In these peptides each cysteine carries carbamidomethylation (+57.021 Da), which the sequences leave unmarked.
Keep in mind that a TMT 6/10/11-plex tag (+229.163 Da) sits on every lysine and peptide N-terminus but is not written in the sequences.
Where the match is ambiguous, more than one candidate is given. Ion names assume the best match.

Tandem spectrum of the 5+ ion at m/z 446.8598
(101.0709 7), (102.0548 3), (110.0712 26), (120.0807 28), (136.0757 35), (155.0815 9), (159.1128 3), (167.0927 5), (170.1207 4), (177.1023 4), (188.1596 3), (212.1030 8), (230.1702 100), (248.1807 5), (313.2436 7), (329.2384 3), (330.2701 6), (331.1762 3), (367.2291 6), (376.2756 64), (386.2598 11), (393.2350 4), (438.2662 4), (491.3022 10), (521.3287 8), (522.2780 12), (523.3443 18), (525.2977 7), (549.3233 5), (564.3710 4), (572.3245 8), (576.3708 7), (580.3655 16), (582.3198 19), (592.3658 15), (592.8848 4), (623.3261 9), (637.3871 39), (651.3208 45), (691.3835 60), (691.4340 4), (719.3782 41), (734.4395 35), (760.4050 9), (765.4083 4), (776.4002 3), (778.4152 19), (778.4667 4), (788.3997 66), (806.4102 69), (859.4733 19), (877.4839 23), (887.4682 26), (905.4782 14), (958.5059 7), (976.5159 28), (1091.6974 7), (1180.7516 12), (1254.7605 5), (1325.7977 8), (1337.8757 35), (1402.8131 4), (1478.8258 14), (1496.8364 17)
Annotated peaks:
H immonium: 110.0712
F immonium: 120.0807
Y immonium: 136.0757
internal PG: 155.0815
internal PGG: 212.1030
cleaved tag: 230.1702
b1: 367.2291
y1: 376.2756
b2: 438.2662
internal YK: 521.3287
y2: 523.3443
b3: 525.2977
y3: 580.3655
b4: 582.3198
internal AYK: 592.3658
y4: 637.3871
a5: 691.3835
internal VAYK: 691.4340
b5: 719.3782
y5: 734.4395
a6: 778.4152
b6-H2O: 788.3997
b6: 806.4102
a7: 877.4839
b7-H2O: 887.4682
b7: 905.4782
b8-H2O: 958.5059
b8: 976.5159
y6: 1091.6974
y7: 1254.7605
y8: 1325.7977
b10-H2O: 1478.8258
b10: 1496.8364
Peptide: HASGHSVAYKPGGFK [99%]
Theoretical neutral mass: 2229.2627 Da
Share of listed intensity explained: 76%
Source protein: Claudin-18 (CLDN18, P56856)

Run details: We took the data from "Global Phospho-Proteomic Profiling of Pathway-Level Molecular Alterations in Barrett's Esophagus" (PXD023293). Sample source (organism): Homo sapiens. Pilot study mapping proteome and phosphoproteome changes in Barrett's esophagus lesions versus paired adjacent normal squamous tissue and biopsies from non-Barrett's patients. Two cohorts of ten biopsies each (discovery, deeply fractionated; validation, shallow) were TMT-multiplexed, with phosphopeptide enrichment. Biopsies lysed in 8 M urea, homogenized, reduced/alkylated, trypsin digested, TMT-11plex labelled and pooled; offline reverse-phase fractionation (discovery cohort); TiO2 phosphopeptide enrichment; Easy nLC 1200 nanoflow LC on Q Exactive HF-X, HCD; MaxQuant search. Experimental condition: material: esophageal biopsy; multiplexed: Barrett's esophagus, paired adjacent normal and non-Barrett's control biopsies. The proteins underwent trypsin digestion. The mass spectrometer used for acquisition was Q Exactive HF-X. Charge deconvolution was applied to those fragments whose charge was readable.